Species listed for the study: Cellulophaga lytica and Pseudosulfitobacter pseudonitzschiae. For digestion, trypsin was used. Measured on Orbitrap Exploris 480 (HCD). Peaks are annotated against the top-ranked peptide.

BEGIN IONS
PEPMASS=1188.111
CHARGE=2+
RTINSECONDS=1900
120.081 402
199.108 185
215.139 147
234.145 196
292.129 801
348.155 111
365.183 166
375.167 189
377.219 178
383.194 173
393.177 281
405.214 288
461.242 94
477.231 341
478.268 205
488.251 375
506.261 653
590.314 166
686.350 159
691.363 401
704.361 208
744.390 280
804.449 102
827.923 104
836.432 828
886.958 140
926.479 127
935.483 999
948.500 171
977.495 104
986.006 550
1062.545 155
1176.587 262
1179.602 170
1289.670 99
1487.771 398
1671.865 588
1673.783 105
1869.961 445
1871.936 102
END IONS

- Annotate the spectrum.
  120.081 imm(F) | 199.108 internal TP | 215.139 internal IT | 234.145 y(2) | 292.129 b(3) | 377.219 a(4) | 383.194 internal PTPS | 405.214 b(4) | 477.231 y(4) | 478.268 a(5) | 488.251 b(5)-H2O | 506.261 b(5) | 590.314 y(5) | 686.350 b(7)-H2O | 691.363 y(6) | 704.361 b(7) | 744.390 y(14)(2+) | 804.449 y(7) | 827.923 y(16)-NH3(2+) | 836.432 y(16)(2+) | 886.958 y(17)(2+) | 926.479 y(18)-H2O(2+) | 935.483 y(18)(2+) | 948.500 y(9) | 977.495 y(19)-NH3(2+) | 986.006 y(19)(2+) | 1062.545 y(10) | 1176.587 y(11) | 1179.602 prec-NH3(2+) | 1289.670 y(12) | 1487.771 y(14) | 1671.865 y(16) | 1869.961 y(18)

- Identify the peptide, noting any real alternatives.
  SGFITPTPSPTLNNGSITLNESK
Est. probability: 99%

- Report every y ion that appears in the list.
  y2, y4, y5, y6, y7, y9, y10, y11, y12, y14, y16, y17, y18 and y19.

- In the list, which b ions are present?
  b3, b4, b5 and b7.

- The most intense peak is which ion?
  m/z 935.483 is identified as y(18)(2+), representing the last 18 residues (PTPSPTLNNGSITLNESK), charge 2+.

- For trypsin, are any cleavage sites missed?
  No.